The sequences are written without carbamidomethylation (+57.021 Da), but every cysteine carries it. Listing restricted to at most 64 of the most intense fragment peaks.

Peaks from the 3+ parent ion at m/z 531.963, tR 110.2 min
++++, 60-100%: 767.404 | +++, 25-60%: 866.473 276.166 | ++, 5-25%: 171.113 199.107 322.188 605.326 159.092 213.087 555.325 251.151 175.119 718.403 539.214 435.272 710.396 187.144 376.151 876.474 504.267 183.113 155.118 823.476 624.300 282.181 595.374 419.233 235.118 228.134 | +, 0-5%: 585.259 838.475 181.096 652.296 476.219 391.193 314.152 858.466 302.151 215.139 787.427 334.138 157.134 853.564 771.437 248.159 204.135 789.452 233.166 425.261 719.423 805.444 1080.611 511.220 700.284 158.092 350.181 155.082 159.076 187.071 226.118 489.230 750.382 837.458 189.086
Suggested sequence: LHALPWSALTLDTR, very high, 99%
Share of listed intensity explained: 31%
Bonds covered: 10 of 13
What each peak is: y1-NH3+ = 158.092 | imm W = 159.092 | y1+ = 175.119 | b2+ = 251.151 | y2+ = 276.166 | int ALP = 282.181 | b3+ = 322.188 | y3+ = 391.193 | b4+ = 435.272 | y5+ = 605.326 | b13++ = 710.396 | b6+ = 718.403 | y7-H2O+ = 771.437 | b7-H2O+ = 787.427 | y7+ = 789.452 | b7+ = 805.444 | b8-H2O+ = 858.466 | b8+ = 876.474

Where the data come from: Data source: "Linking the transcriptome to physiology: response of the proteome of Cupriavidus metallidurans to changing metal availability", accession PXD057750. The specimen is from Cupriavidus metallidurans CH34. Sample conditions: medium: Tris-buffered mineral salt medium with sodium gluconate. Proteolysis was carried out with trypsin. Fragmentation: HCD; instrument: Orbitrap Exploris 480.